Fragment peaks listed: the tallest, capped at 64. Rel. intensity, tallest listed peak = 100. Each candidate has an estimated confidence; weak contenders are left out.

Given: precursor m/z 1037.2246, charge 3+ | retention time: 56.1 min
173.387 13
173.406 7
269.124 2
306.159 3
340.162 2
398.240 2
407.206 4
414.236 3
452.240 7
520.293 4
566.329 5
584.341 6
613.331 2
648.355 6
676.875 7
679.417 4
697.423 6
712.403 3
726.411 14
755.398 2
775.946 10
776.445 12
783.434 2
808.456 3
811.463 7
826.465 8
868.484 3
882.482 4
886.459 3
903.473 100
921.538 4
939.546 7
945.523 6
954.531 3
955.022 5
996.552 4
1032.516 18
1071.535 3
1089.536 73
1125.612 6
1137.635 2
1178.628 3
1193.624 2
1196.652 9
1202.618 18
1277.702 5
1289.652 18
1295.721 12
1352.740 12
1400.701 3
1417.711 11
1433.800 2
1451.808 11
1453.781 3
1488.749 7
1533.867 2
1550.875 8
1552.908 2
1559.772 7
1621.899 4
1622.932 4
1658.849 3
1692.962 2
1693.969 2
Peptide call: SLGGVGLIELGEAVGVVAAQSIGEPGTQLTMR (0.99)
Chemical formula: C134H229N37O45S
Cleavages seen: 22 of 31
Species: Ferrimicrobium acidiphilum
Measured neutral mass: 3108.652 Da
Stretches of unproven order: S1-V5, G6-L7, G11-E12, P25-T27, M31-R32
Assignments: 306.159 -> y2; 407.206 -> y3; 520.293 -> y4; 648.355 -> y5; 903.473 -> y8; 452.240 -> y8^2; 1032.516 -> y9; 1089.536 -> y10; 1202.618 -> y11; 1289.652 -> y12; 1417.711 -> y13; 1488.749 -> y14; 1559.772 -> y15; 1658.849 -> y16; 414.236 -> b5; 584.341 -> b7; 697.423 -> b8; 826.465 -> b9; 939.546 -> b10; 1125.612 -> b12; 1196.652 -> b13; 1295.721 -> b14; 1352.740 -> b15; 1451.808 -> b16; 1550.875 -> b17; 1621.899 -> b18; 1692.962 -> b19; 1071.535 -> y10-18; 566.329 -> b7-18; 679.417 -> b8-18; 808.456 -> b9-18; 921.538 -> b10-18; 1178.628 -> b13-18; 1277.702 -> b14-18; 1433.800 -> b16-18; 1693.969 -> b19 iso1

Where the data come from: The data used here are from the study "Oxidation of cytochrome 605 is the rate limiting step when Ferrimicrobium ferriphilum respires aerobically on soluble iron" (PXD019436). The sample material stems from Ferrimicrobium acidiphilum DSM 19497. Sample details: run type: fraction series; strain: DSM 19497; material: cells; fraction: basic reverse phase fraction 04. The digesting enzyme was trypsin. Fragmentation by HCD; spectra measured on Orbitrap Fusion.